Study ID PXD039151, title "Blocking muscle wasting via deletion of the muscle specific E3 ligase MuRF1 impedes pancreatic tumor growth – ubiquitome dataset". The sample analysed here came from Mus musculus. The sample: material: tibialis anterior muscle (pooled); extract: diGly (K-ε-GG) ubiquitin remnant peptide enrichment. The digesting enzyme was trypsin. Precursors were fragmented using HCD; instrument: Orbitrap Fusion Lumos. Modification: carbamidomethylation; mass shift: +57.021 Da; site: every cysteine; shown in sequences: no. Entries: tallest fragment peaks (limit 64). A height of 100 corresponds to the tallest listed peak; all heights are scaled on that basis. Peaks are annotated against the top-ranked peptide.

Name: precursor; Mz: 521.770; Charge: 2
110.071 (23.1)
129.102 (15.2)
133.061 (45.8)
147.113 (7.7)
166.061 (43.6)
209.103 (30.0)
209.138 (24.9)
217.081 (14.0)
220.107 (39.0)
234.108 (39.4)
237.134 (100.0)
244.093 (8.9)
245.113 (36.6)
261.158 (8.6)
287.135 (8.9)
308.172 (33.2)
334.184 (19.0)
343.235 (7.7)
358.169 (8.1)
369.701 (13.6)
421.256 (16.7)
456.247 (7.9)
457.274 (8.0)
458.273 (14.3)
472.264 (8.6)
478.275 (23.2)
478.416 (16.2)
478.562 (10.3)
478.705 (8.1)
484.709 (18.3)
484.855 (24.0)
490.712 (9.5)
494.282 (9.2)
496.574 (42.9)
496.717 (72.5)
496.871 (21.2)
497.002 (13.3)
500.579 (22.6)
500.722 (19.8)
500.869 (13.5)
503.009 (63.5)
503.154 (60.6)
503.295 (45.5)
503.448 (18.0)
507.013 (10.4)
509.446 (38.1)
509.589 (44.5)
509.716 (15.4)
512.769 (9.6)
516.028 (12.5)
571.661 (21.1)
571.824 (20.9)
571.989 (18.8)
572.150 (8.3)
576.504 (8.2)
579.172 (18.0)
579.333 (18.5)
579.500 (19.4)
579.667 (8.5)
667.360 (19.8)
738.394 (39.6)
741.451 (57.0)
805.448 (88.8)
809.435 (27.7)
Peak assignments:
  133.061 y1 +N
  234.108 y2 +T
  209.103 b2 +AH
  308.172 b3 +V
  421.256 b4 +I
  667.360 b6 +VM[Oxidation]
  334.184 b6²⁺
  738.394 b7 +A
  369.701 b7²⁺
  809.435 b8 +A
  217.081 y2-NH3
  287.135 y3-H2O
  358.169 y4-H2O
  512.769 prec-H2O²⁺
  110.071 imm. H
Call: AHVIVM[Oxidation]AATN [99%]
Formula: C44H75N13O14S; Theoretical neutral mass: 1041.5277 Da; Matched intensity: 22%; Cleavages seen: 7 of 9; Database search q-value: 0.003; Source protein: Transitional endoplasmic reticulum ATPase (Vcp, Q01853); Residues: 339-348; Organism: Mus musculus